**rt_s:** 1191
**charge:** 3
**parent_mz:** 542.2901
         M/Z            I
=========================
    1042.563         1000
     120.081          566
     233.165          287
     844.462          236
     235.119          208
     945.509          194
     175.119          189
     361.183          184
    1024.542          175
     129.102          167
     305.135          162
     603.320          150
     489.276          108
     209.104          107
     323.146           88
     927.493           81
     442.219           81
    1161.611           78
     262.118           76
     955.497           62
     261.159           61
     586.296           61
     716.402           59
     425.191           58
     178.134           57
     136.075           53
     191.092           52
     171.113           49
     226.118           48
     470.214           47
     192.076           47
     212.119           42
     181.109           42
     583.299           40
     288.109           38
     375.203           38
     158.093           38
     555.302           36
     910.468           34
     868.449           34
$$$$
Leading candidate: LFNAHPTGALNKGER (99%)
Mods: none | Error: +0.2 ppm | Source protein: succinate dehydrogenase (BG04_1714, A0A0B6AAH0) | Protein positions: 189-203 | Order not shown by the fragments: L1-F2, A4-H5, G8-A9, G13-E14
Assigned peaks: 175.119 -> y(1)+ | 361.183 -> y(3)+ | 489.276 -> y(4)+ | 603.320 -> y(5)+ | 716.402 -> y(6)+ | 844.462 -> y(8)+ | 945.509 -> y(9)+ | 1042.563 -> y(10)+ | 261.159 -> b(2)+ | 375.203 -> b(3)+ | 583.299 -> b(5)+ | 158.093 -> y(1)-NH3+ | 586.296 -> y(5)-NH3+ | 927.493 -> y(9)-H2O+ | 1161.611 -> y(11)-H2O+ | 233.165 -> a(2)+ | 555.302 -> a(5)+ | 181.109 -> AH-CO internal | 209.104 -> AH internal | 235.119 -> HP internal | 262.118 -> FN internal | 323.146 -> NAH internal | 470.214 -> FNAH internal | 120.081 -> immonium F

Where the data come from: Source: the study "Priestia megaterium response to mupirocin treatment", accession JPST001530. The sample originates from Priestia megaterium NBRC 15308 = ATCC 14581. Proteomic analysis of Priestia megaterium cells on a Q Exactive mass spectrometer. Sample details: strain: NBRC 15308 (ATCC 14581). The proteins underwent trypsin digestion. Acquired on Q Exactive.